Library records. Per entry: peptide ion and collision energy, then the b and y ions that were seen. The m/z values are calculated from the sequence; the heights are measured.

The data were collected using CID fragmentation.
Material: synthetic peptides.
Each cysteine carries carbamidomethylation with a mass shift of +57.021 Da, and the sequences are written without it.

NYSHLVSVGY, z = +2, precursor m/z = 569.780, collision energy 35
182.081 | 22 y1
239.103 | 82 y2
278.114 | 5 b2
338.171 | 12 y3
387.711 | 3 y7^2
425.203 | 55 y4
450.732 | 3 b8^2
479.243 | 21 b9^2
502.204 | 2 b4
512.759 | 3 y9^2
524.271 | 4 y5
615.289 | 5 b5
637.356 | 1 y6
714.357 | 100 b6
774.414 | 2 y7
801.389 | 20 b7
861.446 | 20 y8
900.457 | 83 b8
957.479 | 39 b9

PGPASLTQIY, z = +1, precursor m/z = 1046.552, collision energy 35
323.171 | 6 b4
410.203 | 3 b5
523.287 | 7 b6
624.335 | 7 b7
637.356 | 3 y5
724.388 | 3 y6
752.394 | 37 b8
865.478 | 100 b9
892.477 | 9 y8
949.499 | 1 y9

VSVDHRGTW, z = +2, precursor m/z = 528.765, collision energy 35
187.108 | 9 b2
205.097 | 6 y1
286.176 | 1 b3
306.145 | 3 y2
328.667 | 10 y5^2
347.685 | 2 b6^2
363.166 | 2 y3
376.196 | 1 b7^2
386.180 | 11 y6^2
401.203 | 8 b4
426.720 | 23 b8^2
435.714 | 55 y7^2
479.230 | 66 y8^2
519.267 | 100 y4
538.262 | 2 b5
656.326 | 32 y5
694.363 | 4 b6
751.385 | 2 b7
771.353 | 28 y6
852.432 | 9 b8
870.422 | 11 y7
957.454 | 4 y8

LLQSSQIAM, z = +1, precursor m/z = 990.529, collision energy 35
355.234 | 3 b3
442.266 | 3 b4
462.238 | 3 y4
529.298 | 18 b5
549.270 | 2 y5
636.302 | 3 y6
657.357 | 29 b6
764.361 | 10 y7
770.441 | 100 b7
841.478 | 81 b8

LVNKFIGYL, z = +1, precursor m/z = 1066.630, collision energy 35
327.203 | 2 b3
455.298 | 10 b4
602.366 | 28 b5
612.339 | 2 y5
715.450 | 62 b6
740.434 | 6 y6
772.472 | 20 b7
854.477 | 12 y7
935.535 | 100 b8
953.545 | 3 y8

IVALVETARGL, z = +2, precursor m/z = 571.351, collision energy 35
189.123 | 10 y2
213.160 | 21 b2
284.197 | 27 b3
345.224 | 28 y3
397.281 | 35 b4
416.262 | 26 y4
465.274 | 6 y9^2
477.293 | 81 b9^2
496.349 | 56 b5
505.803 | 90 b10^2
514.809 | 6 y10^2
517.309 | 30 y5
625.392 | 19 b6
646.352 | 100 y6
726.440 | 13 b7
745.420 | 79 y7
797.477 | 13 b8
858.504 | 22 y8
929.541 | 68 y9
953.578 | 44 b9
1010.599 | 17 b10
1028.610 | 4 y10